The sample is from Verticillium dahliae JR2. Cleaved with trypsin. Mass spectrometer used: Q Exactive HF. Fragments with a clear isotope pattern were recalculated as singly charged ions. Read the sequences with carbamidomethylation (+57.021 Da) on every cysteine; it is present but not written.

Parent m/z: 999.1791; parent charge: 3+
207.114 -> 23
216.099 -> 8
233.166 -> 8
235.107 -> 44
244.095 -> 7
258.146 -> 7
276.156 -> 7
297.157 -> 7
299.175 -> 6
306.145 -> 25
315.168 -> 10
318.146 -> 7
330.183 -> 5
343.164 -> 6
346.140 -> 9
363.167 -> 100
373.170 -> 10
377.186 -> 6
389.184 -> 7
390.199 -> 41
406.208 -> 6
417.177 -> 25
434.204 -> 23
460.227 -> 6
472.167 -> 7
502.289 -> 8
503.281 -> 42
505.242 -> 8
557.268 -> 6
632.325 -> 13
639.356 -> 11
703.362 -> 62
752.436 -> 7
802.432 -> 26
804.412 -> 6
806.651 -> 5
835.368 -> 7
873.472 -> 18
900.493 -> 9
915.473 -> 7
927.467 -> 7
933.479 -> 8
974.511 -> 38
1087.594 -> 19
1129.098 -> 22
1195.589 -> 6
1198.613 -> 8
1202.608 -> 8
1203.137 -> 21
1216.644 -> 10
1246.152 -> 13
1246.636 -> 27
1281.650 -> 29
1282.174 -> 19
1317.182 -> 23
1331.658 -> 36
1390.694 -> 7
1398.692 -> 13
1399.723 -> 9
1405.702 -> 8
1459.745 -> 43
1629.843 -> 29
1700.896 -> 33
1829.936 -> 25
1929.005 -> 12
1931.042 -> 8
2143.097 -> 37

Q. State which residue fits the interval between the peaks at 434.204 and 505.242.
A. A difference of 71.038 is observed; it matches alanine (A), residue mass 71.037.

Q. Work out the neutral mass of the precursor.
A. Neutral mass = 3 × (m/z − 1.00728) = 2994.515 Da.

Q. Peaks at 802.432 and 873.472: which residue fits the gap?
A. The peaks are 71.040 apart, matching alanine (A) with residue mass 71.037.

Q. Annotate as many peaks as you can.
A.
YA-CO internal: 207.114
SQ internal: 216.099
YA internal: 235.107
y2-H2O: 258.146
y2: 276.156
SQV-H2O internal: 297.157
YAA internal: 306.145
SQV internal: 315.168
b3-NH3: 346.140
b3: 363.167
y3-NH3: 373.170
y3: 390.199
a4: 406.208
b4-NH3: 417.177
b4: 434.204
y4: 503.281
b5: 505.242
y5: 632.325
y6: 703.362
y7: 802.432
y8: 873.472
y17²⁺: 915.473
y9: 974.511
y10: 1087.594
y21²⁺: 1129.098
y11-H2O: 1198.613
y11: 1216.644
y23²⁺: 1246.152
y24²⁺: 1281.650
y25²⁺: 1317.182
y12: 1331.658
y26²⁺: 1398.692
b14-H2O: 1405.702
y13: 1459.745
y15: 1629.843
y16: 1700.896
y17: 1829.936
y18: 1929.005

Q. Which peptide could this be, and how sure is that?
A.
* AQYAASFLSQVEAGIKDEITAVAELNEK: high, 99%

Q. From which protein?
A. Translin (BJF96_g2615, A0AA44WNB0), residues 66 to 93.